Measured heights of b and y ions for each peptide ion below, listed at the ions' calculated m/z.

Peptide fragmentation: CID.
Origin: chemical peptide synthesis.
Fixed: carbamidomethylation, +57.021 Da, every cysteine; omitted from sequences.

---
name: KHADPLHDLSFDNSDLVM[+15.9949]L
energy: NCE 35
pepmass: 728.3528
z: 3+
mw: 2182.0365
mz: [952.961, 903.426, 1026.478, 279.137, 1027.532, 846.884, 866.417, 662.362, 688.833, 452.225, 606.317, 789.371, 378.206, 557.786, 631.320, 745.855, 514.270, 693.349, 491.290, 457.728, 914.448, 922.419, 400.214, 959.449, 807.392, 923.930, 1156.519, 549.278, 1069.487, 799.421, 1114.564, 1269.603, 1384.630, 266.161, 761.348, 337.198, 817.890, 1376.659, 275.143, 1261.632, 1731.826, 1490.702, 1846.853]
intensity: [100, 22, 19, 8, 7, 7, 5, 5, 3, 3, 2, 2, 2, 2, 1, 1, 1, 1, 1, 1, 1, 1, 1, 1, 1, 1, 1, 1, 1, 1, 1, 1, 1, 1, 1, 1, 1, 1, 1, 1, 1, 1, 1]
label: ["b17²⁺", "b16²⁺", "b18²⁺", "y2", "b9", "b15²⁺", "y15²⁺", "b6", "b12²⁺", "b4", "y5", "b14²⁺", "y3", "b10²⁺", "b11²⁺", "b13²⁺", "b9²⁺", "y6", "y4", "b8²⁺", "b8", "y8", "b7²⁺", "y17²⁺", "y7", "y16²⁺", "y10", "b5", "y9", "b7", "b10", "y11", "y12", "b2", "y13²⁺", "b3", "y14²⁺", "b12", "b5²⁺", "b11", "y15", "b13", "y16"]

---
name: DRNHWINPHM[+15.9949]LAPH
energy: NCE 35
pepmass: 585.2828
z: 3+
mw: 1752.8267
mz: [751.359, 468.725, 523.237, 523.266, 409.703, 355.162, 936.443, 253.130, 709.316, 659.299, 799.886, 818.398, 715.841, 822.401, 411.704, 721.345, 361.176, 684.835, 932.441, 437.251, 466.724, 616.306, 386.178, 324.167, 272.135, 1045.525, 219.129, 585.781, 1033.496, 262.122, 1170.555, 584.286, 1231.604, 1430.675]
intensity: [100, 54, 41, 41, 32, 30, 28, 25, 23, 22, 21, 20, 19, 18, 16, 14, 13, 12, 9, 7, 7, 6, 5, 5, 4, 2, 1, 1, 1, 1, 1, 1, 1, 1]
label: ["b12²⁺", "b7²⁺", "b4", "y9²⁺", "y7²⁺", "b5²⁺", "b7", "y2", "b5", "b10²⁺", "b13²⁺", "y7", "b11²⁺", "b6", "b6²⁺", "y6", "y6²⁺", "y11²⁺", "y8", "y4", "y8²⁺", "y10²⁺", "b3", "y3", "b2", "y9", "y4²⁺", "b9²⁺", "b8", "b4²⁺", "b9", "y5", "y10", "b11"]

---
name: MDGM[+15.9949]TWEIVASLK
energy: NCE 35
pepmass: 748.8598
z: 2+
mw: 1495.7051
mz: [945.540, 759.461, 1046.588, 517.334, 418.266, 630.419, 347.229, 1250.645, 625.826, 1079.454, 1150.491, 451.132, 980.385, 1365.672, 738.259, 867.301, 304.096, 683.340, 552.179, 260.197, 1193.623, 1237.523, 597.315, 247.075, 1350.607, 523.798, 473.274]
intensity: [100, 93, 93, 74, 72, 48, 40, 31, 25, 24, 24, 22, 19, 13, 13, 12, 12, 11, 9, 9, 8, 7, 7, 7, 3, 3, 2]
label: ["y8", "y7", "y9", "y5", "y4", "y6", "y3", "y11", "y11²⁺", "b9", "b10", "b4", "b8", "y12", "b6", "b7", "b3", "y12²⁺", "b5", "y2", "y10", "b11", "y10²⁺", "b2", "b12", "y9²⁺", "y8²⁺"]